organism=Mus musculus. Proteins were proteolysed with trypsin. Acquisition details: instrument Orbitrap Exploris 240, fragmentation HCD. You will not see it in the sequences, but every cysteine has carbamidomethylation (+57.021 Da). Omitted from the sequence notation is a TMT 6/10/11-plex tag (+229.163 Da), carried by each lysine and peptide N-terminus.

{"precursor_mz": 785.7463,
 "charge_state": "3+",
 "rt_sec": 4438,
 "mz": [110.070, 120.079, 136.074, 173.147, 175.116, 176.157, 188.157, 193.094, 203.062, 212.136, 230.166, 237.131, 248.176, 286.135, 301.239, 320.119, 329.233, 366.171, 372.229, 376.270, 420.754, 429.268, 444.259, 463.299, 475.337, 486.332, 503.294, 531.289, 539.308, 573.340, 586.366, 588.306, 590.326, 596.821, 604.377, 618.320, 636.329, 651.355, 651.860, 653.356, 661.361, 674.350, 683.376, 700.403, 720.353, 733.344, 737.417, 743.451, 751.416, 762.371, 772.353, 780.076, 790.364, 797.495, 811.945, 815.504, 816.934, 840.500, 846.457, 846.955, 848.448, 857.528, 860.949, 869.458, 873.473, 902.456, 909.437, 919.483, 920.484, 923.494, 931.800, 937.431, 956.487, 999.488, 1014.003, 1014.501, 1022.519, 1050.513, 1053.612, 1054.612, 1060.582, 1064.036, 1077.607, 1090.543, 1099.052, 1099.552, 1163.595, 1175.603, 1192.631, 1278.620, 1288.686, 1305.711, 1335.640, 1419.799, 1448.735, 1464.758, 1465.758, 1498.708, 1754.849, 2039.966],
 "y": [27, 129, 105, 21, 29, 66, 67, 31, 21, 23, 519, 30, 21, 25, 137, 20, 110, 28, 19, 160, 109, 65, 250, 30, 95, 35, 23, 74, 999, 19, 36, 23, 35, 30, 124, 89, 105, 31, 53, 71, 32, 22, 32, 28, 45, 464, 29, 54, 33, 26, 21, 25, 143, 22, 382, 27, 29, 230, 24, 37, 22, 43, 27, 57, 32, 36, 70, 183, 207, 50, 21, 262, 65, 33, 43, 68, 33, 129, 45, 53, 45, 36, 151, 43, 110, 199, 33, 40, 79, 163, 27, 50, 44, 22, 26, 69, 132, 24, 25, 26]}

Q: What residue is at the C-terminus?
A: K, lysine.

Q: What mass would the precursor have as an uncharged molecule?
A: 2354.217 Da; that is (m/z − 1.00728) times 3.

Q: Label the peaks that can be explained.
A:
y1	376.270
y2	475.337
y3	604.377
y5	857.528
y5++	429.268
y7	1077.607
y7++	539.308
y8	1192.631
y8++	596.821
y9	1305.711
y9++	653.356
y12++	811.945
y13++	869.458
y15++	956.487
y16++	1014.003
b1	329.233
b2	444.259
b3	531.289
b4	618.320
b5	733.344
b6	790.364
b7	937.431
b8	1050.513
b9	1163.595
b10	1278.620
b11	1335.640
b12	1498.708
y3-H2O	586.366
y4-NH3	743.451
y4-NH3++	372.229
y5-NH3	840.500
y5-NH3++	420.754
y7-NH3	1060.582
y8-NH3	1175.603
y8-NH3++	588.306
y9-NH3	1288.686
y13-NH3++	860.949
b6-H2O	772.353
a1	301.239
a3	503.294
a4	590.326
a6	762.371
a7	909.437
a8	1022.519
p-NH3+++	780.076
int DS	203.062
int IDG	286.135
int N[Deamidated]GF	320.119
imm F	120.079
imm Y	136.074
intact tag	230.166
y16++ isotope	1014.501

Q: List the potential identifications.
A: VDSSN[Deamidated]GFLIDGYPREVK
How sure: confident, 99%

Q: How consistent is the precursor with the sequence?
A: Calculated m/z 785.7581 implies an error of -15.0 ppm.

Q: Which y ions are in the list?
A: y1, y2, y3, y5, y7, y8, y9, y12, y13, y15 and y16.

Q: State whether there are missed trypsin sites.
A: Missed sites: 1, after R14.

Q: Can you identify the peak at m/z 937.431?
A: Peak m/z 937.431 -> b7: the first 7 residues (VDSSNGF), charge 1+.